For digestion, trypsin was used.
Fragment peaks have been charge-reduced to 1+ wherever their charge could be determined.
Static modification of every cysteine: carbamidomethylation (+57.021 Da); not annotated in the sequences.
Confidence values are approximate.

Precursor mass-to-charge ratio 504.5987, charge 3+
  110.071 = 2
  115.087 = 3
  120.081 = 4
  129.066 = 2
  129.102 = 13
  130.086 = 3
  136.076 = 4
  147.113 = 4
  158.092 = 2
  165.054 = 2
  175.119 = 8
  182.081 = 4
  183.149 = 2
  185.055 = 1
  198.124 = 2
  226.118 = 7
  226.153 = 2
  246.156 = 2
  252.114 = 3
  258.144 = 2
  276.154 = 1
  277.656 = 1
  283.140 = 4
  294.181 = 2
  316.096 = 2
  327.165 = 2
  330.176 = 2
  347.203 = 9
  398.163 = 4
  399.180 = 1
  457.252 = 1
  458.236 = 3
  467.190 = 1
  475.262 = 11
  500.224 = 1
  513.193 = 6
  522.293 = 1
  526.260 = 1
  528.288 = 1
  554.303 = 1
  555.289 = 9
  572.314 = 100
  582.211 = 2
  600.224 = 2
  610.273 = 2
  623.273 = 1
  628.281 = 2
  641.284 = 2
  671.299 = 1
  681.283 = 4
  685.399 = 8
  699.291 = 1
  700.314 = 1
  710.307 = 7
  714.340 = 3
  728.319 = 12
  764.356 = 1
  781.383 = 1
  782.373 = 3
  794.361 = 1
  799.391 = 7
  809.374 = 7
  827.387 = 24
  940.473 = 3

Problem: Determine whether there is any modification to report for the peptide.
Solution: No reportable modification.

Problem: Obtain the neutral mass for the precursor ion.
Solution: 1510.774 Da, the result of (m/z minus 1.00728) times 3.

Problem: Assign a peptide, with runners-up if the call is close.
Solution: KPGQDDSVLPQTAR (confidence 0.99)

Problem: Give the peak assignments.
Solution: 158.092 -> y1-NH3 | 175.119 -> y1 | 198.124 -> internal PQ-CO | 226.118 -> internal PQ | 226.153 -> b2 | 246.156 -> y2 | 277.656 -> y5-H2O^2 | 283.140 -> internal PGQ | 327.165 -> internal PQT | 330.176 -> y3-NH3 | 347.203 -> y3 | 398.163 -> internal PGQD | 457.252 -> y4-H2O | 458.236 -> y4-NH3 | 475.262 -> y4 | 513.193 -> internal PGQDD | 526.260 -> b5 | 554.303 -> y5-H2O | 555.289 -> y5-NH3 | 572.314 -> y5 | 600.224 -> internal PGQDDS | 623.273 -> b6-H2O | 641.284 -> b6 | 685.399 -> y6 | 710.307 -> b7-H2O | 728.319 -> b7 | 799.391 -> a8 | 809.374 -> b8-H2O | 827.387 -> b8 | 940.473 -> b9

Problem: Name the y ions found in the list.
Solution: y1, y2, y3, y4, y5 and y6.